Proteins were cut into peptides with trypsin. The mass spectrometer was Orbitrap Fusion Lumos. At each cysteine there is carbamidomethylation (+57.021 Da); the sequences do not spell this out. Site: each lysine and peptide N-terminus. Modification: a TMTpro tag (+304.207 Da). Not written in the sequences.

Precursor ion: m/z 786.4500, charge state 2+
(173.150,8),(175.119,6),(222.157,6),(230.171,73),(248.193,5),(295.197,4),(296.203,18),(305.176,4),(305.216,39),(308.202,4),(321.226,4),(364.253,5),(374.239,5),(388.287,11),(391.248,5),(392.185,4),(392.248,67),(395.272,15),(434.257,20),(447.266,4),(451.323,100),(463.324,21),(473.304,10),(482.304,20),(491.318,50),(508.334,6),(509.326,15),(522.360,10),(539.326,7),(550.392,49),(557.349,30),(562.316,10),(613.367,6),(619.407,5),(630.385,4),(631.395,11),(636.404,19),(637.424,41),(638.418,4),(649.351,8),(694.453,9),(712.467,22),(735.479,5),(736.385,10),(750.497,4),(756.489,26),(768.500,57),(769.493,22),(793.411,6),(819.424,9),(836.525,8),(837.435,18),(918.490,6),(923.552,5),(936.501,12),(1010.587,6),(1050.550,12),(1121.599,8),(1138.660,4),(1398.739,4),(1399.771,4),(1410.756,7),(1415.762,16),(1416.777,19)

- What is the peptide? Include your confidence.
  EQSSTVNAK
ID confidence: very high

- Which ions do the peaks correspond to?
    305.216 intact tag
  434.257 b1
  451.323 y1
  522.360 y2
  562.316 b2
  636.404 y3
  649.351 b3
  735.479 y4
  736.385 b4
  819.424 b5-H2O
  836.525 y5
  837.435 b5
  918.490 b6-H2O
  923.552 y6
  936.501 b6
  1010.587 y7
  1050.550 b7
  1121.599 b8
  1138.660 y8

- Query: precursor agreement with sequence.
  The calculated value is m/z 786.4479, and the resulting error is +2.7 ppm.

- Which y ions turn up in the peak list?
  y1, y2, y3, y4, y5, y6, y7 and y8.